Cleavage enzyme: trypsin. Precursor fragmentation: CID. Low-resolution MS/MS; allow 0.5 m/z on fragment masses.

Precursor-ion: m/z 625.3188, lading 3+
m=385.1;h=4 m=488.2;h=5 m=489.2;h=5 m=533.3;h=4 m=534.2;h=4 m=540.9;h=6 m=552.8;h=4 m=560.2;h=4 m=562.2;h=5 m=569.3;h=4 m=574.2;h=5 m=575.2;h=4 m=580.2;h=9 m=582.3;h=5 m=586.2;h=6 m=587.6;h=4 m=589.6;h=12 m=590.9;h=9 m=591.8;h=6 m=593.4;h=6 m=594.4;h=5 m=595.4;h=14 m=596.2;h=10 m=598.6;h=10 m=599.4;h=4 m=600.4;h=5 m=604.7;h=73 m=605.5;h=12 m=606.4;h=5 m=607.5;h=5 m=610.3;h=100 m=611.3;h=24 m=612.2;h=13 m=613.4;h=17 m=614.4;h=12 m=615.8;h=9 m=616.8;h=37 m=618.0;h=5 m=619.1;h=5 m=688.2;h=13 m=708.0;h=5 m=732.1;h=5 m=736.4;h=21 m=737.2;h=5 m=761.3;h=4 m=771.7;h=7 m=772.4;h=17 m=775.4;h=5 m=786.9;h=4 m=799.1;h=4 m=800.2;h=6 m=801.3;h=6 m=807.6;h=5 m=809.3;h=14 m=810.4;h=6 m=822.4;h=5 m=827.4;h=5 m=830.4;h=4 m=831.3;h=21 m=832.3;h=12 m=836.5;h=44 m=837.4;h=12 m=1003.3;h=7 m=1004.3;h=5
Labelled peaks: 385.1 -> b4-H2O, 488.2 -> y4, 574.2 -> b7, 582.3 -> y11^2, 708.0 -> y14^2, 736.4 -> y15^2, 809.3 -> y7, 810.4 -> y7 isotope, 836.5 -> y17^2
Top hit: TTEAGGGHPSGIYSAIISR
How sure: 99%
Modified residues: none; Elemental formula: C80H128N24O28; Monoisotopic mass: 1872.9330 Da; Precursor error: +0.8 ppm; Cleavages seen: 7 of 18; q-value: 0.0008